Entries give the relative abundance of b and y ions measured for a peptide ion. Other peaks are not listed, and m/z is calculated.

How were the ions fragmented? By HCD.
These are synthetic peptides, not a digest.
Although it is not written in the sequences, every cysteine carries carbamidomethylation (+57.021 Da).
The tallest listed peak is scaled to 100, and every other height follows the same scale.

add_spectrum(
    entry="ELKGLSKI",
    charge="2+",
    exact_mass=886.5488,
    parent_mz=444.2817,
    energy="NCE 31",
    data=[(645.429,100,"y6"),(517.334,97,"y5"),(378.734,85,"b7(2+)"),(132.102,70,"y1"),(756.461,60,"b7"),(323.218,47,"y6(2+)"),(260.197,38,"y2"),(347.229,38,"y3"),(628.366,25,"b6"),(379.760,23,"y7(2+)"),(428.250,18,"b4"),(541.334,17,"b5"),(243.134,14,"b2"),(460.313,10,"y4"),(758.513,6,"y7"),(371.229,4,"b3")]
)

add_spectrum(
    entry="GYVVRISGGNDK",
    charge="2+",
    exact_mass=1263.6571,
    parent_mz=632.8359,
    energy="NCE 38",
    data=[(221.092,100,"b2"),(1118.559,93,"b11"),(147.113,91,"y1"),(262.140,74,"y2"),(320.160,69,"b3"),(1003.532,67,"b10"),(575.330,59,"b5"),(889.489,52,"b9"),(945.511,46,"y9"),(1044.580,39,"y10"),(577.258,30,"y6"),(490.226,22,"y5"),(775.446,22,"b7"),(832.468,20,"b8"),(690.342,19,"y7"),(846.443,17,"y8"),(522.793,13,"y10(2+)"),(376.183,11,"y3"),(433.204,11,"y4"),(688.414,11,"b6"),(419.229,9,"b4"),(604.325,9,"y11(2+)"),(473.259,7,"y9(2+)")]
)

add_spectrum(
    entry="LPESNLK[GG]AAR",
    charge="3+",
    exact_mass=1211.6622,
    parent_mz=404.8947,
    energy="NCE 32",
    data=[(317.193,100,"y3"),(559.331,29,"y4"),(175.119,24,"y1"),(873.490,24,"y7"),(246.156,20,"y2"),(541.262,18,"b5"),(1002.533,13,"y8"),(550.296,12,"y9(2+)"),(672.415,8,"y5"),(786.458,6,"y6"),(211.144,5,"b2"),(336.711,5,"y5(2+)"),(280.169,3,"y4(2+)"),(340.187,3,"b3"),(654.346,3,"b6"),(427.219,2,"b4"),(484.264,2,"b8(2+)"),(437.249,1,"y7(2+)")]
)

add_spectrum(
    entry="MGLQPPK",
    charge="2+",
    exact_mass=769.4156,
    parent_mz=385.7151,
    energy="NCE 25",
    data=[(639.382,100,"y6"),(341.218,70,"y3"),(189.069,13,"b2"),(244.166,10,"y2"),(582.361,10,"y5"),(302.153,7,"b3"),(469.277,6,"y4"),(147.113,4,"y1"),(430.212,4,"b4"),(291.684,2,"y5(2+)")]
)

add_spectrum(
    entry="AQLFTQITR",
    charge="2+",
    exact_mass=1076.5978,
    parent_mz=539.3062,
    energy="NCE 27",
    data=[(200.103,100,"b2"),(878.509,80,"y7"),(765.425,60,"y6"),(618.357,37,"y5"),(313.187,27,"b3"),(517.309,10,"y4"),(276.167,7,"y2"),(389.251,6,"y3"),(175.119,4,"y1"),(439.758,2,"y7(2+)"),(460.255,2,"b4"),(503.788,2,"y8(2+)"),(309.682,1,"y5(2+)"),(383.216,1,"y6(2+)")]
)

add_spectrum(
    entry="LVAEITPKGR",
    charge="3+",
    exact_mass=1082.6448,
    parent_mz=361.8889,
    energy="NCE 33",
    data=[(457.288,100,"y4"),(558.336,61,"y5"),(671.420,47,"y6"),(229.148,16,"y4(2+)"),(800.462,15,"y7"),(175.119,12,"y1"),(436.253,12,"y8(2+)"),(279.672,11,"y5(2+)"),(213.160,8,"b2"),(360.235,8,"y3"),(232.140,7,"y2"),(871.500,7,"y8"),(336.214,5,"y6(2+)"),(400.735,5,"y7(2+)"),(485.788,1,"y9(2+)")]
)

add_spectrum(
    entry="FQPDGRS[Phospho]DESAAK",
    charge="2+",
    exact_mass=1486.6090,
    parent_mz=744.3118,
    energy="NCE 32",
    data=[(606.748,100,"y11(2+)"),(276.134,86,"b2"),(1212.489,61,"y11"),(147.113,38,"y1"),(218.150,33,"y2"),(376.219,22,"y4"),(500.708,19,"y9(2+)"),(1000.410,18,"y9"),(505.262,15,"y5"),(1341.511,14,"b12"),(983.362,11,"b8"),(289.187,6,"y3"),(1112.404,6,"b9")]
)

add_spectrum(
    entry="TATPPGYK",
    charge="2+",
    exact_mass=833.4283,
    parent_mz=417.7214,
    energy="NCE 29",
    data=[(561.303,100,"y5"),(464.250,64,"y4"),(173.092,59,"b2"),(662.351,49,"y6"),(147.113,20,"y1"),(281.155,16,"y5(2+)"),(733.388,8,"y7"),(274.140,6,"b3"),(310.176,6,"y2"),(367.198,6,"y3"),(331.679,4,"y6(2+)")]
)

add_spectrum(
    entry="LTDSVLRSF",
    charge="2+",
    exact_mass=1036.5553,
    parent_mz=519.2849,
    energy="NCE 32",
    data=[(823.431,100,"y7"),(924.479,47,"y8"),(708.404,45,"y6"),(522.303,31,"y4"),(215.139,20,"b2"),(621.372,15,"y5"),(409.219,9,"y3"),(330.166,3,"b3"),(166.086,2,"y1"),(253.118,2,"y2"),(417.198,2,"b4"),(785.452,2,"b7")]
)

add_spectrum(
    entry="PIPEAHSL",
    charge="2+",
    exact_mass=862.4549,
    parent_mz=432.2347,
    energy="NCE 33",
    data=[(653.325,100,"y6"),(356.193,37,"y3"),(211.144,30,"b2"),(110.071,25,"immonium H"),(327.166,22,"y6(2+)"),(427.230,22,"y4"),(556.273,10,"y5"),(132.102,8,"y1"),(219.134,6,"y2"),(766.409,3,"y7")]
)

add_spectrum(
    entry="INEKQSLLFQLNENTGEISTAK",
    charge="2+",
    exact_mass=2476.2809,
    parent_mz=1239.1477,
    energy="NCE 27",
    data=[(1551.765,100,"y14"),(1404.697,77,"y13"),(1276.638,73,"y12"),(926.531,66,"b8"),(1163.554,65,"y11"),(406.230,63,"y4"),(613.330,63,"b5"),(1664.849,61,"y15"),(1073.599,52,"b9"),(813.446,44,"b7"),(1061.063,42,"y19(2+)"),(705.378,35,"y7"),(920.468,32,"y9"),(1201.658,32,"b10"),(1314.742,32,"b11"),(1864.965,32,"y17"),(1049.511,29,"y10"),(519.314,27,"y5"),(357.177,26,"b3"),(700.362,24,"b6"),(319.198,21,"y3"),(1993.024,21,"y18"),(485.272,18,"b4"),(1777.933,18,"y16"),(806.425,16,"y8"),(1182.606,16,"y21(2+)"),(1125.584,13,"y20(2+)"),(1671.870,13,"b14"),(648.356,11,"y6")]
)